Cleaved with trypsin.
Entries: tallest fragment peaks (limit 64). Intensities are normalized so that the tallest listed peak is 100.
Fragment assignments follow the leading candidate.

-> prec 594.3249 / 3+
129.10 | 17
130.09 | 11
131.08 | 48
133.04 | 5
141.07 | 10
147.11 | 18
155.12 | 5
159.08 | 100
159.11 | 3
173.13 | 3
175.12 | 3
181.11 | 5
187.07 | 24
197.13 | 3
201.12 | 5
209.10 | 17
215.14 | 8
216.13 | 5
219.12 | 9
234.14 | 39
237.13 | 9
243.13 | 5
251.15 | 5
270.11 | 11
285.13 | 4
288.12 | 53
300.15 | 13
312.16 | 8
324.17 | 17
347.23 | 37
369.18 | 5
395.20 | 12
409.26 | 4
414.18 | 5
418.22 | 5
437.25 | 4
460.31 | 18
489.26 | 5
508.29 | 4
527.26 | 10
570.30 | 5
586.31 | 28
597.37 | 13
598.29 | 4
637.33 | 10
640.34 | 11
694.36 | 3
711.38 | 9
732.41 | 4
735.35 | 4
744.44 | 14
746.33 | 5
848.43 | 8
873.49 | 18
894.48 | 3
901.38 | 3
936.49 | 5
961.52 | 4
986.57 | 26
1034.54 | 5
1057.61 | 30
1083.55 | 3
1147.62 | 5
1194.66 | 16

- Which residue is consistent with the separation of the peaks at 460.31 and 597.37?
  A residue mass of 137.06, that of histidine (H), matches the observed gap of 137.06.

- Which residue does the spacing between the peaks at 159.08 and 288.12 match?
  Gap 129.04: glutamate (E), residue mass 129.04.

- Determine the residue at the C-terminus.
  Lysine, written K.

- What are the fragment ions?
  {"129.10": "y1-H2O+", "130.09": "y1-NH3+", "131.08": "a2+", "141.07": "b2-H2O+", "147.11": "y1+", "159.08": "b2+", "173.13": "LS-CO internal", "181.11": "HA-CO internal", "187.07": "GE internal", "201.12": "LS internal", "209.10": "HA internal", "215.14": "EL-CO internal", "216.13": "y2-H2O+", "234.14": "y2+", "237.13": "VH internal", "243.13": "EL internal", "251.15": "HI internal", "270.11": "b3-H2O+", "285.13": "FH internal", "288.12": "b3+", "300.15": "GEL internal", "324.17": "SVH internal", "347.23": "y3+", "395.20": "SVHA internal", "414.18": "EFH internal", "437.25": "y7++", "460.31": "y4+", "527.26": "LEFH internal", "597.37": "y5+", "744.44": "y6+", "873.49": "y7+", "986.57": "y8+", "1057.61": "y9+", "1194.66": "y10+"}

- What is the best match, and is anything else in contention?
  TGELSVHALEFHILSK
Match confidence: very strong, 99%
Competing matches: n/a

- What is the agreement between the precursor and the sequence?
  The theoretical m/z is 594.3246, which gives an error of +0.5 ppm.

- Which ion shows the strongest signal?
  Peak m/z 159.08 -> b2+: the first 2 residues (TG), charge 1+.

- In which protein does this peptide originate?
  Lysine--tRNA ligase (lysS, A0AAX0RHG4, Helicobacter pylori), residues 122 to 137 (shared; other genes: 3).

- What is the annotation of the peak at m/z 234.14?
  m/z 234.14 = y2+; the last 2 residues (SK), charge 1+.